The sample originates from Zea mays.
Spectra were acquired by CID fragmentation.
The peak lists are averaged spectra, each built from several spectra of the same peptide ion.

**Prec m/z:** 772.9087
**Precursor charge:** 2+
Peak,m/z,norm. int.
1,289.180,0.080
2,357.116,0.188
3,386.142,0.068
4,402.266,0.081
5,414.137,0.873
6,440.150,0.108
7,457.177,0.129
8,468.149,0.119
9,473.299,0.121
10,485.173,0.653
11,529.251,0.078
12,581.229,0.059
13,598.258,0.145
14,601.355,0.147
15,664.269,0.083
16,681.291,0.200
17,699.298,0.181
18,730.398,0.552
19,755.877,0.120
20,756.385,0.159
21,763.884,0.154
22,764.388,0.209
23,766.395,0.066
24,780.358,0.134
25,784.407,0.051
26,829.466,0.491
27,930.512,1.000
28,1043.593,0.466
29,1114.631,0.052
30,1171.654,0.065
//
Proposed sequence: QMNGALTVEQALAAK
Chance of being right: 99%
Share of listed intensity explained: 80% | Backbone bonds with an ion: 10 of 14
Peaks accounted for: 289.180 -> y3, 357.116 -> b3-NH3, 402.266 -> y4, 414.137 -> b4-NH3, 473.299 -> y5, 485.173 -> b5-NH3, 598.258 -> b6-NH3, 601.355 -> y6, 699.298 -> b7-NH3, 730.398 -> y7, 763.884 -> p-H2O(2+), 764.388 -> p-NH3(2+), 829.466 -> y8, 930.512 -> y9, 1043.593 -> y10, 1114.631 -> y11, 1171.654 -> y12